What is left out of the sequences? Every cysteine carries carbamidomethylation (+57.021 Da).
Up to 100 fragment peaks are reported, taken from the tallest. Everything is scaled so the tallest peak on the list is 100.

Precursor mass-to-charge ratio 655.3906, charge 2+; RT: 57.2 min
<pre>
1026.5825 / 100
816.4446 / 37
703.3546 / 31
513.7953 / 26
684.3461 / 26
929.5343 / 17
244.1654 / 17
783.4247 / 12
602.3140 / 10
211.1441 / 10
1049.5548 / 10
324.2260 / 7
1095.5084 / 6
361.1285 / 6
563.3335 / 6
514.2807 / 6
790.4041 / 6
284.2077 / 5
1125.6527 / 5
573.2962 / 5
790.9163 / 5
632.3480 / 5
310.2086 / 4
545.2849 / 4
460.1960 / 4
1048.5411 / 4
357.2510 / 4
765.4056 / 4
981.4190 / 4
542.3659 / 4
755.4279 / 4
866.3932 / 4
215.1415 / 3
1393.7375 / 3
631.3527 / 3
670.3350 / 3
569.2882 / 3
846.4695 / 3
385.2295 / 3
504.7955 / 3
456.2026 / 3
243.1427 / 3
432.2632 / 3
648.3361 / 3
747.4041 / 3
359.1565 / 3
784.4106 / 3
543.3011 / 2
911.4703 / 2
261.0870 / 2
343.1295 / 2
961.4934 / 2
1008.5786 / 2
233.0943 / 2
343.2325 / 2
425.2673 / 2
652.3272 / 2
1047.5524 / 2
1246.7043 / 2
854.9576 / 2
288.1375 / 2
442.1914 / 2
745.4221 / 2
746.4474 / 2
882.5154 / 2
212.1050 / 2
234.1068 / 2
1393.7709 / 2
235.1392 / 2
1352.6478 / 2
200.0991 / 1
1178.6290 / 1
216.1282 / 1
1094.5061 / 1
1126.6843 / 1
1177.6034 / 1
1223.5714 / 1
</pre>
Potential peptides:
#1 AIVPIITGSDVPK, 99%
Calculated monoisotopic mass: 1308.7653 Da; Precursor mass error: +1.0 ppm; Bond coverage: 8 of 12; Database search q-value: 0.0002; Protein match: glutathione transferase (gstt1a, A0A060WR63); Protein positions: 120-132; Organism: Oncorhynchus mykiss; Measured neutral mass: 1308.767 Da; Order not fixed by the main ion series: A1-I2, G8-D10, P12-K13
Interpreted peaks: 211.14 is internal PI; 244.17 is y2+; 324.23 is internal PII; 343.23 is y3+; 359.16 is internal GSDV; 504.80 is y10-H2O++; 513.80 is y10++; 563.33 is y11++; 602.31 is y6+; 703.35 is y7+; 816.44 is y8+; 929.53 is y9+; 1008.58 is y10-H2O+; 1026.58 is y10+; 1125.65 is y11+

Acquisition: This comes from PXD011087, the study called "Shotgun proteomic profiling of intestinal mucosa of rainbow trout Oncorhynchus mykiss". The sample analysed here came from Oncorhynchus mykiss. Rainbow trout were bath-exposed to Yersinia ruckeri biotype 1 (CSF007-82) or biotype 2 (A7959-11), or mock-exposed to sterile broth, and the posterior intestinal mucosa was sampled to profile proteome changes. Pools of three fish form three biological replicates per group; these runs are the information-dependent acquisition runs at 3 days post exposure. Sample details: material: posterior intestinal mucosa; treatment: Yersinia ruckeri biotype 2 (A7959-11) bath exposure; time: 3 days post exposure; extract: FASP tryptic digest. The peptides come from proteins digested with trypsin. Note that the instrument was TripleTOF 5600.